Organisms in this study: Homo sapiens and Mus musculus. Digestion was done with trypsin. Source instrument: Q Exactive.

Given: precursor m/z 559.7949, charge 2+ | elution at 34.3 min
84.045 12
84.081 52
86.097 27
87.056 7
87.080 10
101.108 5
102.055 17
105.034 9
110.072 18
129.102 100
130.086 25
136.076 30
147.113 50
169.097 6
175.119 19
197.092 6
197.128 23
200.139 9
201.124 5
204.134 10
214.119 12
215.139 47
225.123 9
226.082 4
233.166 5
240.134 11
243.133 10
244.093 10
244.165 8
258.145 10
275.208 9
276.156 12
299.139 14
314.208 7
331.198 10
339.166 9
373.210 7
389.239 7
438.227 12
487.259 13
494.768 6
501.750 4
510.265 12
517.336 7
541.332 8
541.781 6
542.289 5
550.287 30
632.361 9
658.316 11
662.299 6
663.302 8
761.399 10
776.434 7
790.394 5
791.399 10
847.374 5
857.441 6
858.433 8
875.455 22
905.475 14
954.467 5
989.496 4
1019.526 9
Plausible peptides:
  ELNEDKLEK via the M+1 peak [probable]
  VNEEQMIKK [outside chance]
The fragments do not clearly separate these candidates.
PTMs: none; Molecular formula: C47H80N12O19; Calculated mass: 1116.5663 Da; Explained intensity: 57%; Backbone bonds with an ion: 8 of 8
Ions assigned (first sequence): 84.045 is Imm-E-H2O; 84.081 is Imm-K-NH3; 86.097 is Imm-L/I; 87.056 is Imm-N; 101.108 is Imm-K; 102.055 is a1; 129.102 is y1-H2O; 130.086 is y1-NH3; 147.113 is y1; 215.139 is a2; 225.123 is b2-H2O; 243.133 is b2; 258.145 is y2-H2O; 276.156 is y2; 339.166 is b3-H2O; 389.239 is y3; 438.227 is y7^2+; 494.768 is y8^2+; 517.336 is y4; 550.287 is precursor-H2O^2+; 632.361 is y5; 761.399 is y6; 857.441 is y7-H2O; 875.455 is y7